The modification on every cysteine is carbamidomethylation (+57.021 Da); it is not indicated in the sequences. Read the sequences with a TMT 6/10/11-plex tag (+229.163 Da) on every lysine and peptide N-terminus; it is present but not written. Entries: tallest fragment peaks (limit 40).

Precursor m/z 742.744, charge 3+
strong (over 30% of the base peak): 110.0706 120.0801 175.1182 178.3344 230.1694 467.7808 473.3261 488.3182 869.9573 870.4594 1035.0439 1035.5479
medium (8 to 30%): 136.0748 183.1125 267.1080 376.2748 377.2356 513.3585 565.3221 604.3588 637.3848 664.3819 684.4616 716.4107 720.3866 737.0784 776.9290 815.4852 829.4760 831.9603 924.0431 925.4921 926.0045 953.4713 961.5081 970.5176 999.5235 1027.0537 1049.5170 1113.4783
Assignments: 175.1182 y1+ +R | 488.3182 y4+ +LSL | 637.3848 y9++ | 925.4921 y14++ | 377.2356 b1+ +F | 565.3221 b3+ +ST | 664.3819 b4+ +V | 953.4713 b6+ +CE | 720.3866 b8++ +EK | 776.9290 b9++ +L | 869.9573 b11++ +AD | 961.5081 b13-NH3++ | 737.0784 precursor-NH3+++ | 120.0801 immonium F | 230.1694 intact tag | 870.4594 b11++ 13C
Peptide: FSTVCEEKLADLSLR
Certainty: very high, 99%
Mods: only the fixed ones
Molecular formula: C92[13C]8H166N22[15N]2O30S
Share of listed intensity explained: 49%
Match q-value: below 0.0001
From protein: WASH complex subunit 3 (WASHC3, Q9Y3C0)
Residues: 44-58
Species: Homo sapiens
Precursor neutral mass: 2225.210 Da
Order not fixed by the main ion series: S2-T3, C5-E6, E7-K8, A10-D11, L12-L14

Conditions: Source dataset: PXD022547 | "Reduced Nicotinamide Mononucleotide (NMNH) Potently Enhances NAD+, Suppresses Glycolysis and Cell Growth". In terms of species, the sample is from Homo sapiens. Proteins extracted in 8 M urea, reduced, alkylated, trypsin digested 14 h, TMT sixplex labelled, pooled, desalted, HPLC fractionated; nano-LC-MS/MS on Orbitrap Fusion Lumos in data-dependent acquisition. The sample: material: cultured cells. The proteins had been digested by trypsin. For these measurements the instrument was Orbitrap Fusion Lumos and fragmentation was done by HCD.